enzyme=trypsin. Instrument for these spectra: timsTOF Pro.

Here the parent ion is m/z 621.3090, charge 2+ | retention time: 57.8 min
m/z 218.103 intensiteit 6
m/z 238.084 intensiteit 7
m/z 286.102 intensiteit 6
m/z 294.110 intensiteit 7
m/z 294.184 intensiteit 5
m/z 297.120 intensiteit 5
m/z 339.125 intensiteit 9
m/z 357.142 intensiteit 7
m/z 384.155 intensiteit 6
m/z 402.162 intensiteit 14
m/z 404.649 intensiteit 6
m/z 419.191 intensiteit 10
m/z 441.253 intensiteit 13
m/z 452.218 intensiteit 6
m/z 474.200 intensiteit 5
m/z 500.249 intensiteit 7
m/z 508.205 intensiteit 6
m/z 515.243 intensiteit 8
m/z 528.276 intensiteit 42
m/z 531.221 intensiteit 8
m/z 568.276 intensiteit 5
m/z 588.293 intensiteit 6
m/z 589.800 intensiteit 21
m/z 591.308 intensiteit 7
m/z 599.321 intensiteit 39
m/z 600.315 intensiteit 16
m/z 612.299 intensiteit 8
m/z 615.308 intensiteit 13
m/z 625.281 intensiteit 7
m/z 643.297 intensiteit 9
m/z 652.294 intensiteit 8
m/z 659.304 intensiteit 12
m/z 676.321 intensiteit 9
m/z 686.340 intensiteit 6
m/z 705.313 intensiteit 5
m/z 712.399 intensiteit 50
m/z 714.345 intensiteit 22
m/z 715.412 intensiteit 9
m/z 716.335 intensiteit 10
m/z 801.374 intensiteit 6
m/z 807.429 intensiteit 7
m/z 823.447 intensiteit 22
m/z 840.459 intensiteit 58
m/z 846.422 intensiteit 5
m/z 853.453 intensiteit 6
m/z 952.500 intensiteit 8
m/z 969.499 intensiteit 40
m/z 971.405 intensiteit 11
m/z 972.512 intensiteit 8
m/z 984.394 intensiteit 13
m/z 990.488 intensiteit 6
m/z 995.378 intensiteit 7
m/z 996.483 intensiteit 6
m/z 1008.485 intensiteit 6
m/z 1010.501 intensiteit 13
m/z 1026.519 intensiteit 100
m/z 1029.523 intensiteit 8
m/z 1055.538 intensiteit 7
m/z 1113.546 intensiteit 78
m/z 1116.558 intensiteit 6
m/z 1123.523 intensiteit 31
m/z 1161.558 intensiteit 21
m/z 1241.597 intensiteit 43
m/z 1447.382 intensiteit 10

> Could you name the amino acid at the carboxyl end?
K = lysine.

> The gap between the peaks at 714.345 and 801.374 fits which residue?
Taking the difference yields 87.029, in agreement with serine (S), residue mass 87.032.

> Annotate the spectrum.
294.184,y2+
384.155,b4-H2O+
402.162,b4+
441.253,y3+
528.276,y4+
599.321,y5+
612.299,prec-H2O++
615.308,a6+
643.297,b6+
686.340,a7+
712.399,y6+
714.345,b7+
801.374,b8+
823.447,y7-NH3+
840.459,y7+
969.499,y8+
1026.519,y9+
1113.546,y10+

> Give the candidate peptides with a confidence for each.
[Carbamidomethyl]-ASGEQLASFFK
Chance of being right: 85%

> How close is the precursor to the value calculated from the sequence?
Expected m/z 621.3117; deviation -4.3 ppm.

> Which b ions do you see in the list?
b4, b6, b7 and b8.